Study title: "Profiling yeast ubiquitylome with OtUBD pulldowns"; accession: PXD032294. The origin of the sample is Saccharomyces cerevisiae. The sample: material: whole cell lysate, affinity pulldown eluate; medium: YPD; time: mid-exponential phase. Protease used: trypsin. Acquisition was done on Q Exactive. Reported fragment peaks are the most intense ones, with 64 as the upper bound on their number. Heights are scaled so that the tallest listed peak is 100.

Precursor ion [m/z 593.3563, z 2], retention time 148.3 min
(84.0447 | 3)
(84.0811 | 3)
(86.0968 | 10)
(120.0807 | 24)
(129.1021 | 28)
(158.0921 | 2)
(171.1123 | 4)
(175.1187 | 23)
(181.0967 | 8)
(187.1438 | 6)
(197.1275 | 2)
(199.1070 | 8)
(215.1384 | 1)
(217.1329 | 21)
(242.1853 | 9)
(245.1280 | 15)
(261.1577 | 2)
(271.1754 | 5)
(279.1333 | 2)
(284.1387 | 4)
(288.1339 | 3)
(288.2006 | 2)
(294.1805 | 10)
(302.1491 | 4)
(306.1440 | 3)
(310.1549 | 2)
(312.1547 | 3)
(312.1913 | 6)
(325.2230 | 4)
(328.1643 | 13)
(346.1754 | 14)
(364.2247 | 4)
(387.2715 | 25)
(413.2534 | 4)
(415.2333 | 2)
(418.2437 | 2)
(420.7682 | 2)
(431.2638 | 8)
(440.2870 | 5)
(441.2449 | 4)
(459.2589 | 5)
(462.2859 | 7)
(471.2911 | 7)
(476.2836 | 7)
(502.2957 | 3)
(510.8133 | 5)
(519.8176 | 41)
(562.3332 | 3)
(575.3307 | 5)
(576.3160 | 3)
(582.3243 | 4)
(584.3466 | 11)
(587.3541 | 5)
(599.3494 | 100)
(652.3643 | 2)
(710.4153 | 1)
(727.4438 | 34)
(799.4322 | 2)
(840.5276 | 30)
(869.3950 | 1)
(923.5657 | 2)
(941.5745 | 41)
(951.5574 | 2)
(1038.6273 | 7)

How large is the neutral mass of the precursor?
The expression (m/z − 1.00728) × 2 evaluates to 1184.698 Da.

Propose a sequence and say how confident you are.
FPTLKPDVLR [0.99]

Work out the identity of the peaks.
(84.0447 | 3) ?
(84.0811 | 3) immonium K-17
(86.0968 | 10) immonium L/I
(120.0807 | 24) immonium F
(129.1021 | 28) ?
(158.0921 | 2) y1-17
(171.1123 | 4) int(PT-28)
(175.1187 | 23) y1
(181.0967 | 8) int(PT-18)
(187.1438 | 6) int(TL-28)
(197.1275 | 2) int(TL-18)
(199.1070 | 8) int(PT)
(215.1384 | 1) int(TL)
(217.1329 | 21) a2
(242.1853 | 9) int(LK)
(245.1280 | 15) b2
(261.1577 | 2) ?
(271.1754 | 5) y2-17
(279.1333 | 2) ?
(284.1387 | 4) ?
(288.1339 | 3) ?
(288.2006 | 2) y2
(294.1805 | 10) b5^2+
(302.1491 | 4) ?
(306.1440 | 3) ?
(310.1549 | 2) ?
(312.1547 | 3) int(PDV)
(312.1913 | 6) int(PTL)
(325.2230 | 4) ?
(328.1643 | 13) b3-18
(346.1754 | 14) b3
(364.2247 | 4) y6^2+
(387.2715 | 25) y3
(413.2534 | 4) ?
(415.2333 | 2) ?
(418.2437 | 2) ?
(420.7682 | 2) y7^2+
(431.2638 | 8) a4
(440.2870 | 5) int(PTLK)
(441.2449 | 4) b4-18
(459.2589 | 5) b4
(462.2859 | 7) y8-18^2+
(471.2911 | 7) y8^2+
(476.2836 | 7) ?
(502.2957 | 3) y4
(510.8133 | 5) y9-18^2+
(519.8176 | 41) y9^2+
(562.3332 | 3) ?
(575.3307 | 5) ?
(576.3160 | 3) ?
(582.3243 | 4) y5-17
(584.3466 | 11) prec-18^2+
(587.3541 | 5) b5
(599.3494 | 100) y5
(652.3643 | 2) int(PTLKPD)
(710.4153 | 1) y6-17
(727.4438 | 34) y6
(799.4322 | 2) b7
(840.5276 | 30) y7
(869.3950 | 1) ?
(923.5657 | 2) y8-18
(941.5745 | 41) y8
(951.5574 | 2) ?
(1038.6273 | 7) y9

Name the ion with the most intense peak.
The peak at m/z 599.3494 belongs to y5, i.e. the last 5 residues (PDVLR), charge 1+.

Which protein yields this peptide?
Lysine--tRNA ligase, cytoplasmic (KRS1, P15180), residues 573 to 582.